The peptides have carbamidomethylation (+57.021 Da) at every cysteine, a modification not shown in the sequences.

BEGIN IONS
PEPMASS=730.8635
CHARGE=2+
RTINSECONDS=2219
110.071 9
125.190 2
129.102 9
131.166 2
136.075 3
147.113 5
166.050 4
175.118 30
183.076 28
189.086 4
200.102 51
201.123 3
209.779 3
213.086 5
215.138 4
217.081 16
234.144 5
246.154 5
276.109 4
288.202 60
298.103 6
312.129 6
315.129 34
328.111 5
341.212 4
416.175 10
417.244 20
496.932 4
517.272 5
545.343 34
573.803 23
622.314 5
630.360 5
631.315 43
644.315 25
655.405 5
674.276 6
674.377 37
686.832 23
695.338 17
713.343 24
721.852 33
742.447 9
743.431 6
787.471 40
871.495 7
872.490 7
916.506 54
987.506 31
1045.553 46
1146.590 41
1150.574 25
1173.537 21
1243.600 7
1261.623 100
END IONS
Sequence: AQDTEELEKEIR
How sure: 99%
Modified residues: none | Molecular formula: C60H101N17O25 | Calculated monoisotopic mass: 1459.7155 Da | Precursor mass error: -2.1 ppm | Matched intensity: 77% | Bond coverage: 11 of 11 | Protein: Protein LYRIC (MTDH, Q86UE4) | Position in protein: 459-470 | Protein's organism: Homo sapiens | Measured neutral mass: 1459.712 Da | Order not fixed by the main ion series: none
Fragment annotation: 175.118 y1+, 183.076 b2-NH3+, 189.086 internal-DT-CO, 200.102 b2+, 217.081 internal-DT, 288.202 y2+, 298.103 b3-NH3+, 315.129 b3+, 416.175 b4+, 417.244 y3+, 545.343 y4+, 573.803 y9++, 622.314 y10-H2O++, 631.315 y10++, 674.377 y5+, 686.832 y11-NH3++, 695.338 y11++, 721.852 precursor-H2O++, 787.471 y6+, 916.506 y7+, 1045.553 y8+, 1146.590 y9+, 1173.537 b10+, 1243.600 y10-H2O+, 1261.623 y10+
Likely also present: SSHYDELLAAEAR, 2+, precursor 731.35. Ions: 246.154 y2+, 312.129 b3+, 517.272 y5+, 630.360 y6+, 987.506 y9+, 1150.574 y10+

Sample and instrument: The material is from Homo sapiens. Which fragmentation method? HCD.